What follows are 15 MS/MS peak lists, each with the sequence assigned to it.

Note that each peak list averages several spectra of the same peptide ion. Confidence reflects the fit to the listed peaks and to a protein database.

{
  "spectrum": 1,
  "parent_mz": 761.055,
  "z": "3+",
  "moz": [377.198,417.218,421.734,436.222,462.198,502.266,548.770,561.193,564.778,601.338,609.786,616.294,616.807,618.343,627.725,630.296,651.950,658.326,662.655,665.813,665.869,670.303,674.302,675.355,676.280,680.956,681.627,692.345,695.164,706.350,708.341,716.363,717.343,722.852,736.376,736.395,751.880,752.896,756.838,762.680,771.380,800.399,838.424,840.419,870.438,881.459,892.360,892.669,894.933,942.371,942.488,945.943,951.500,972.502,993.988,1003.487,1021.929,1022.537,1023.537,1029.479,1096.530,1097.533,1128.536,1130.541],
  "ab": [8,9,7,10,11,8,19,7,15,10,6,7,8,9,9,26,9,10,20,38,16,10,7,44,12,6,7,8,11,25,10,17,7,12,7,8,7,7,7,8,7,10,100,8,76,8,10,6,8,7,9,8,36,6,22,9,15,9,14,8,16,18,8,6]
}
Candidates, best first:
* VAGTHGYLAPEYALYGQLTEK (highly likely)
Calculated mass: 2280.1426 Da
Peaks accounted for: [(377.198, "y3"), (548.770, "b11^2"), (618.343, "y5"), (630.296, "b12^2"), (658.326, "y6-17"), (665.813, "b13^2"), (675.355, "y6"), (706.350, "y12^2"), (838.424, "y7"), (870.438, "b9"), (951.500, "y8"), (1003.487, "b19^2"), (1022.537, "y9"), (1096.530, "b11"), (1097.533, "b11 M+1")]

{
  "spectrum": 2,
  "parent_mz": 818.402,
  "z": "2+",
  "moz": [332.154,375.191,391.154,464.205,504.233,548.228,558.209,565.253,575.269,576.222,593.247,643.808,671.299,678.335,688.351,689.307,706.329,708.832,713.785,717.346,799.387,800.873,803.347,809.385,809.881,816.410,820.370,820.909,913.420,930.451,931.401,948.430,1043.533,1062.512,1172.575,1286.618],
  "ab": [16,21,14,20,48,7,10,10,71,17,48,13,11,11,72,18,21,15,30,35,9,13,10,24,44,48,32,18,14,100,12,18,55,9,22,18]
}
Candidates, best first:
* TTFNELNQLAEEAR (almost certain)
Calculated mass: 1634.7900 Da
Peaks accounted for: [(332.154, "b3-18"), (375.191, "y3"), (391.154, "internal FNE"), (464.205, "b4"), (504.233, "y4"), (565.253, "a5"), (575.269, "y5"), (576.222, "b5-17"), (593.247, "b5"), (643.808, "y11^2"), (678.335, "a6"), (688.351, "y6"), (689.307, "b6-17"), (706.329, "b6"), (708.832, "y12-17^2"), (717.346, "y12^2"), (799.387, "y7-17"), (803.347, "b7-17"), (809.385, "prec-18^2"), (809.881, "prec-17^2"), (816.410, "y7"), (820.370, "b7"), (913.420, "y8-17"), (930.451, "y8"), (931.401, "b8-17"), (948.430, "b8"), (1043.533, "y9"), (1172.575, "y10"), (1286.618, "y11")]

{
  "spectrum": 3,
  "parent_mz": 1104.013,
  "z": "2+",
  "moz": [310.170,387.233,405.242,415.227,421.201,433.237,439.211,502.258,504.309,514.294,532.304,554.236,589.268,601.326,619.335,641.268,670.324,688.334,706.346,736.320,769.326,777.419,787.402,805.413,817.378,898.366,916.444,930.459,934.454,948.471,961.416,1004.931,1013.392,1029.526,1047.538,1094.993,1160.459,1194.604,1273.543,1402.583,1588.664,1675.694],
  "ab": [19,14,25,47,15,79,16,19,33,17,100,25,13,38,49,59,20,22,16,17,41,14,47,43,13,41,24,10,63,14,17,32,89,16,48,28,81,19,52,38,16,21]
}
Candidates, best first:
* VVSFVSWELFDEQSDEYK (almost certain)
Calculated mass: 2206.0106 Da; Taxon: Zea mays
Peaks accounted for: [(310.170, "y2"), (405.242, "a4"), (415.227, "b4-18"), (421.201, "y3-18"), (433.237, "b4"), (439.211, "y3"), (504.309, "a5"), (514.294, "b5-18"), (532.304, "b5"), (554.236, "y4"), (601.326, "b6-18"), (619.335, "b6"), (641.268, "y5"), (769.326, "y6"), (777.419, "a7"), (787.402, "b7-18"), (805.413, "b7"), (898.366, "y7"), (916.444, "b8-18"), (934.454, "b8"), (961.416, "y15^2"), (1004.931, "y16^2"), (1013.392, "y8"), (1029.526, "b9-18"), (1047.538, "b9"), (1094.993, "prec-18^2"), (1160.459, "y9"), (1194.604, "b10"), (1273.543, "y10"), (1402.583, "y11"), (1588.664, "y12"), (1675.694, "y13")]

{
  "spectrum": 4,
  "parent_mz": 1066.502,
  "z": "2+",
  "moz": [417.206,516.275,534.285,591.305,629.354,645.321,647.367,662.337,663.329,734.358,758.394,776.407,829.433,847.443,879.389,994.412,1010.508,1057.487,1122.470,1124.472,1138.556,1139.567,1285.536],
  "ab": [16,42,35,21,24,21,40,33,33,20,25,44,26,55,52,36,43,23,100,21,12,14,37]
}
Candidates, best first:
* YLASVIEAYGADGC(cam)ADVTTR (highly likely)
Calculated mass: 2130.9892 Da; Taxon: Zea mays
Peaks accounted for: [(417.206, "b4-18"), (516.275, "b5-18"), (534.285, "b5"), (591.305, "y5"), (629.354, "b6-18"), (647.367, "b6"), (662.337, "y6"), (758.394, "b7-18"), (776.407, "b7"), (829.433, "b8-18"), (847.443, "b8"), (879.389, "y8"), (994.412, "y9"), (1010.508, "b9"), (1057.487, "prec-18^2"), (1122.470, "y11"), (1138.556, "b11"), (1139.567, "b11 M+1"), (1285.536, "y12")]

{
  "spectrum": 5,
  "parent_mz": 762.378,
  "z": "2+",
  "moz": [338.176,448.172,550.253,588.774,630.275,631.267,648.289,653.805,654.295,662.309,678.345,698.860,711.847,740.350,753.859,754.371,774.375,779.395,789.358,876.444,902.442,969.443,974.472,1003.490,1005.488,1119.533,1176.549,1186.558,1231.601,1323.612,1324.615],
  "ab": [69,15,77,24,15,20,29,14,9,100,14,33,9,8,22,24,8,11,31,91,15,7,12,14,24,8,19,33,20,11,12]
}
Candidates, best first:
* TVFGNEPTKPDYR (almost certain)
Calculated mass: 1522.7416 Da
Peaks accounted for: [(338.176, "y2"), (448.172, "internal FGNE"), (550.253, "y4"), (588.774, "y10^2"), (630.275, "b6-18"), (631.267, "b6-17"), (648.289, "b6"), (653.805, "y11-17^2"), (662.309, "y11^2"), (678.345, "y5"), (711.847, "y12^2"), (753.859, "prec-17^2"), (754.371, "prec-17^2 M+1"), (779.395, "y6"), (876.444, "y7"), (974.472, "b9"), (1005.488, "y8"), (1119.533, "y9"), (1176.549, "y10"), (1186.558, "b11"), (1323.612, "y11"), (1324.615, "y11 M+1")]

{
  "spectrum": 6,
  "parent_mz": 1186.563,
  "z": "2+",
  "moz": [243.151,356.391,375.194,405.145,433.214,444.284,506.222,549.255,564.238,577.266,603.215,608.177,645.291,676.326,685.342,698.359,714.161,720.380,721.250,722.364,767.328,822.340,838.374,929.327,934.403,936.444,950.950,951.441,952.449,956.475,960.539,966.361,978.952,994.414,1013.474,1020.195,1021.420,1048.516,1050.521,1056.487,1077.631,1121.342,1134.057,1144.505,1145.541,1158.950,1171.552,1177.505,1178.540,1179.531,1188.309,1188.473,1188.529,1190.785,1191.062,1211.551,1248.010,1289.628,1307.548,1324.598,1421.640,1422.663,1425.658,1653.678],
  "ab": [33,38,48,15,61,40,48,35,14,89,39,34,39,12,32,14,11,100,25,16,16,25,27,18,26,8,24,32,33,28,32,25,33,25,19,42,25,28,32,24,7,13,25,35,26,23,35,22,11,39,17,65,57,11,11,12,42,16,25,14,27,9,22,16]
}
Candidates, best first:
* YVATM(ox)QQLMQNPQFVAMAER (highly likely)
Calculated mass: 2371.1123 Da
Peaks accounted for: [(375.194, "y3"), (506.222, "y4"), (564.238, "b5-18"), (577.266, "y5"), (676.326, "y6"), (838.374, "b7"), (934.403, "b8-17"), (951.441, "b8"), (952.449, "b8 M+1"), (1048.516, "y9"), (1144.505, "y10-18"), (1145.541, "y10-17"), (1177.505, "prec-18^2"), (1307.548, "b11-17"), (1324.598, "b11"), (1421.640, "b12"), (1422.663, "b12 M+1")]

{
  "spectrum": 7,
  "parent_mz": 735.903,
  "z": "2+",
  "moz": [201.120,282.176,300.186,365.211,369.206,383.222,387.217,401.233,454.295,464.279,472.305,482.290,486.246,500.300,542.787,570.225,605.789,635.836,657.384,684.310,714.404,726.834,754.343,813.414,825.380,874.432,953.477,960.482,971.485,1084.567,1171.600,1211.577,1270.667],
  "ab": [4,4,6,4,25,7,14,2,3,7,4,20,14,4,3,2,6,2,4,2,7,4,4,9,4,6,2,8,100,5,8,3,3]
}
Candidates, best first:
* TVVSIPC(cam)GPSALAAK (almost certain)
Calculated mass: 1469.7912 Da
Peaks accounted for: [(201.120, "b2"), (282.176, "b3-18"), (300.186, "b3"), (369.206, "b4-18"), (387.217, "b4"), (472.305, "a5"), (482.290, "b5-18"), (486.246, "y10^2"), (500.300, "b5"), (542.787, "y11^2"), (570.225, "internal PC(cam)GPSA"), (635.836, "y13^2"), (657.384, "y7"), (714.404, "y8"), (874.432, "y9"), (953.477, "y10-18"), (971.485, "y10"), (1084.567, "y11"), (1171.600, "y12"), (1270.667, "y13")]

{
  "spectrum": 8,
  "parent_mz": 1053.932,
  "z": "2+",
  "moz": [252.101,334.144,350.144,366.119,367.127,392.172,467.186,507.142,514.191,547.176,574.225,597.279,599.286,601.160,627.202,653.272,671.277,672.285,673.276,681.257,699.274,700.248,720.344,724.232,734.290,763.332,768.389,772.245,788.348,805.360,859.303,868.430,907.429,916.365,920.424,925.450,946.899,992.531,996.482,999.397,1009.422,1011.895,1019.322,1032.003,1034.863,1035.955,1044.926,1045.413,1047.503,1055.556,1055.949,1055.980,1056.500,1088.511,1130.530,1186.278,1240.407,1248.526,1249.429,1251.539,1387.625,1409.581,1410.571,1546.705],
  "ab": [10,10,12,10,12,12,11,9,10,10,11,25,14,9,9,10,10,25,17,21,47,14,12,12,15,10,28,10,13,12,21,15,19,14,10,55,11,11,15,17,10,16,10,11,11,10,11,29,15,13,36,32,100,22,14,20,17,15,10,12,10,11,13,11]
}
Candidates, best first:
* YDSFWC(cam)C(cam)YGTGIESFSK (highly likely)
Calculated mass: 2105.8499 Da
Peaks accounted for: [(366.119, "b3"), (507.142, "internal WC(cam)C(cam)"), (597.279, "y5"), (671.277, "a5"), (681.257, "b5-18"), (699.274, "b5"), (859.303, "b6"), (868.430, "y8"), (907.429, "y9-18"), (925.450, "y9"), (1019.322, "b7"), (1044.926, "prec-18^2"), (1045.413, "prec-17^2"), (1088.511, "y10"), (1248.526, "y11")]

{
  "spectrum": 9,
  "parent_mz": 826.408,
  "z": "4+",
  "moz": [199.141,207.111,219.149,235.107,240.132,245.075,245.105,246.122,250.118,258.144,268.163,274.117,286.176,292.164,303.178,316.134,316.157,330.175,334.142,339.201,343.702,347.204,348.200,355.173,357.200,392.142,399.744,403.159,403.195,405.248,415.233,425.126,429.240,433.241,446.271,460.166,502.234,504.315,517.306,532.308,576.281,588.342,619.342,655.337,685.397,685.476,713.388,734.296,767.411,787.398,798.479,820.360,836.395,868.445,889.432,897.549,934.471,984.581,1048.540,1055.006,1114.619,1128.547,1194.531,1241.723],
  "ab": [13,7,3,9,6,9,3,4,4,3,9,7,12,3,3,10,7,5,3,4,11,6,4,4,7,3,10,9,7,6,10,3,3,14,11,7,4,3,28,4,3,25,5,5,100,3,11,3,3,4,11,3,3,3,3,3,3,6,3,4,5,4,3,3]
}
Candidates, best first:
* VVSFVSWELFDEQ(deam)SDEYKESVLPAAVTAR (almost certain)
Calculated mass: 3301.6031 Da; Taxon: Zea mays
Peaks accounted for: [(199.141, "b2"), (207.111, "internal SF-28"), (235.107, "internal SF"), (240.132, "internal PAA"), (245.075, "internal DE"), (246.122, "internal SW-28"), (258.144, "internal KE"), (268.163, "b3-18"), (274.117, "internal SW"), (286.176, "b3"), (292.164, "internal YK"), (330.175, "y3-17"), (339.201, "internal PAAV"), (347.204, "y3"), (392.142, "internal FDE"), (399.744, "y8^2"), (403.159, "internal SWE"), (405.248, "a4"), (415.233, "b4-18"), (429.240, "y4-17"), (433.241, "b4"), (446.271, "y4"), (502.234, "internal VSWE"), (504.315, "a5"), (517.306, "y5"), (532.308, "b5"), (576.281, "internal WELF"), (588.342, "y6"), (619.342, "b6"), (685.397, "y7"), (767.411, "y14^2"), (787.398, "b7-18"), (798.479, "y8"), (868.445, "y16^2"), (897.549, "y9"), (934.471, "b8"), (984.581, "y10"), (1055.006, "y19^2"), (1128.547, "y20^2"), (1194.531, "b20-18^2"), (1241.723, "y12")]

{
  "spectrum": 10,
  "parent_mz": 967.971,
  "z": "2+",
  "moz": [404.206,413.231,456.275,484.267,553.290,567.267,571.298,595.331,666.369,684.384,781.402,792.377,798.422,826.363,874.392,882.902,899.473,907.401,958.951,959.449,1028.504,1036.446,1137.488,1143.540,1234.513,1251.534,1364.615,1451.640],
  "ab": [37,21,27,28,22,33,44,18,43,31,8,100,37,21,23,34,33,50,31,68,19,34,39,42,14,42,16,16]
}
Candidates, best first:
* VAIEASLNTEDPQYQEK (almost certain)
Calculated mass: 1933.9269 Da
Peaks accounted for: [(404.206, "y3"), (413.231, "b4"), (456.275, "a5"), (484.267, "b5"), (553.290, "b6-18"), (567.267, "y4"), (571.298, "b6"), (666.369, "b7-18"), (684.384, "b7"), (781.402, "b8-17"), (792.377, "y6"), (798.422, "b8"), (826.363, "y14^2"), (874.392, "y15-17^2"), (882.902, "y15^2"), (899.473, "b9"), (907.401, "y7"), (958.951, "prec-18^2"), (959.449, "prec-17^2"), (1028.504, "b10"), (1036.446, "y8"), (1137.488, "y9"), (1143.540, "b11"), (1234.513, "y10-17"), (1251.534, "y10"), (1364.615, "y11"), (1451.640, "y12")]

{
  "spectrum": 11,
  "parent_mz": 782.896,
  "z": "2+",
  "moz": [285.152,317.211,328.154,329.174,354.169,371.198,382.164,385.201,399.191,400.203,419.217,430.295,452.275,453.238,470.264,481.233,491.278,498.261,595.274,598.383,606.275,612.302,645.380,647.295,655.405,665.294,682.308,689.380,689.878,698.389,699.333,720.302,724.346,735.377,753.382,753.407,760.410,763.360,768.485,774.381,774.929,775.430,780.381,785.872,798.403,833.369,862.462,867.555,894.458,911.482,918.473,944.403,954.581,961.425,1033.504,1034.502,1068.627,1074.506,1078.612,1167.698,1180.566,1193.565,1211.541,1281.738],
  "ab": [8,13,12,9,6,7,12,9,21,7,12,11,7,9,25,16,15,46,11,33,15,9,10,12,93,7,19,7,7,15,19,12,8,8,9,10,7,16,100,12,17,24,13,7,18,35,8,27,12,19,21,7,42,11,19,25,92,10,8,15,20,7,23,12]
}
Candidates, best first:
* VGVEFDGTDLIGNTK (highly likely)
Calculated mass: 1563.7781 Da
Peaks accounted for: [(385.201, "b4"), (419.217, "y4"), (645.380, "y6"), (647.295, "b6"), (724.346, "y14-18^2"), (760.410, "y7"), (774.381, "prec-17^2"), (918.473, "y9"), (1180.566, "y11")]

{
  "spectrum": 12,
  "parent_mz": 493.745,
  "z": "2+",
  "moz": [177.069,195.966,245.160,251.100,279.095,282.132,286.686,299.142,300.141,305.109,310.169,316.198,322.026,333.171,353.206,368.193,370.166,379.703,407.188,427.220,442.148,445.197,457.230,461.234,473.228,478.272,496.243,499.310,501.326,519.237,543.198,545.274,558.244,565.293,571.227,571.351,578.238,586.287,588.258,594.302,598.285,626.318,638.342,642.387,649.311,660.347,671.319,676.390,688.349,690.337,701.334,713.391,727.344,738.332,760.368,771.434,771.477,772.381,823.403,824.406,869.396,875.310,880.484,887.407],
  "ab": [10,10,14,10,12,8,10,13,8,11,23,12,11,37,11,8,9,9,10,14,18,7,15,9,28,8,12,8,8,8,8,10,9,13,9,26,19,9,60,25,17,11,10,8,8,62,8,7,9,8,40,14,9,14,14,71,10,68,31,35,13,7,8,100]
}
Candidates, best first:
* YYDLVEGK (highly likely)
Calculated mass: 985.4757 Da
Peaks accounted for: [(299.142, "a2"), (333.171, "y3"), (442.148, "b3"), (660.347, "y6"), (823.403, "y7")]

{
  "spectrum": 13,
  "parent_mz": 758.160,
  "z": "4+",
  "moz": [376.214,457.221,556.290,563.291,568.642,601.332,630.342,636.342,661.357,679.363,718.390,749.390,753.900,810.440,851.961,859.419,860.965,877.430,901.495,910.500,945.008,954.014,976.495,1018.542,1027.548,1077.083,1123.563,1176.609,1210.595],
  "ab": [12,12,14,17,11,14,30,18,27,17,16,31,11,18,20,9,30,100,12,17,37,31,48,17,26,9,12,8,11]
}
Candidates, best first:
* VDLEVKPKPDNTIGLTVSFVESVWSAAK (highly likely)
Calculated mass: 3028.6121 Da
Peaks accounted for: [(376.214, "y4"), (457.221, "b4"), (556.290, "b5"), (636.342, "b18^3"), (661.357, "y6"), (718.390, "b20^3"), (753.900, "b14^2"), (810.440, "b15^2"), (851.961, "b16-18^2"), (859.419, "y8-18"), (860.965, "b16^2"), (877.430, "y8"), (910.500, "b17^2"), (945.008, "b18-18^2"), (954.014, "b18^2"), (976.495, "y9"), (1018.542, "b19-18^2"), (1027.548, "b19^2"), (1077.083, "b20^2"), (1123.563, "y10"), (1176.609, "b22-17^2"), (1210.595, "y11")]

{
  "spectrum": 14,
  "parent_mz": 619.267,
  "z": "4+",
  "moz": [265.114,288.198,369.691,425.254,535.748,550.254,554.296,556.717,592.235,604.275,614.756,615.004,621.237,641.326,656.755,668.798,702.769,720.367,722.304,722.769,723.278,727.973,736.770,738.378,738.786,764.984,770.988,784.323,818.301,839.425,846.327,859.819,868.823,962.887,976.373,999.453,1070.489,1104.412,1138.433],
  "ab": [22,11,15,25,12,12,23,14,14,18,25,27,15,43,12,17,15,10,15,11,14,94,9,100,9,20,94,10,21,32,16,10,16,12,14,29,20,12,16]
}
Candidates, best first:
* YETRPTC(cam)DDEHAC(cam)TPSEHLR (almost certain)
Calculated mass: 2473.0387 Da
Peaks accounted for: [(265.114, "a2"), (288.198, "y2"), (369.691, "y6^2"), (425.254, "y3"), (535.748, "y9^2"), (550.254, "b4"), (554.296, "y4"), (604.275, "y10^2"), (614.756, "prec-18^4"), (615.004, "prec-17^4"), (641.326, "y5"), (668.798, "y11^2"), (702.769, "b11^2"), (720.367, "y6-18"), (727.973, "y18^3"), (738.378, "y6"), (770.988, "y19^3"), (818.301, "b13^2"), (839.425, "y7"), (859.819, "b14-18^2"), (868.823, "b14^2"), (962.887, "y16^2"), (999.453, "y8"), (1070.489, "y9"), (1138.433, "b9")]

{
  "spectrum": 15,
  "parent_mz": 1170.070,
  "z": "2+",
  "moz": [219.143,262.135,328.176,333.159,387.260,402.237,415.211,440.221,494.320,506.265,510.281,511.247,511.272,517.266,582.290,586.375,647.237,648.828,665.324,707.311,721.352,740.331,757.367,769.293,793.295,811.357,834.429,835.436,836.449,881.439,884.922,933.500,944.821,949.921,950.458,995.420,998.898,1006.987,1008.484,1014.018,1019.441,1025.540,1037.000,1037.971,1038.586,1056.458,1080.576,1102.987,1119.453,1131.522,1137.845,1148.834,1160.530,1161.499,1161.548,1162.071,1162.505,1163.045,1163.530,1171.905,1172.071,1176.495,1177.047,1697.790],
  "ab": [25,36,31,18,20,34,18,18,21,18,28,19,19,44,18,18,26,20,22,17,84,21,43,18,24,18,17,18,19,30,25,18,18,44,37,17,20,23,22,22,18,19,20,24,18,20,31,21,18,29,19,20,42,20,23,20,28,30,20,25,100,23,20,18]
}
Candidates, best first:
* VEVISNDPSGC(cam)TFVLGFDNLR (almost certain)
Calculated mass: 2338.1263 Da
Peaks accounted for: [(328.176, "b3"), (402.237, "y3"), (510.281, "b5-18"), (517.266, "y4"), (582.290, "y10-18^2"), (721.352, "y6"), (740.331, "b7-17"), (757.367, "b7"), (834.429, "y7"), (835.436, "y7 M+1"), (836.449, "y7 M+2"), (933.500, "y8"), (949.921, "y17^2"), (1080.576, "y9"), (1161.548, "prec-17^2"), (1697.790, "y15")]

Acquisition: The sample comes from Zea mays. The experiment used CID for fragmentation.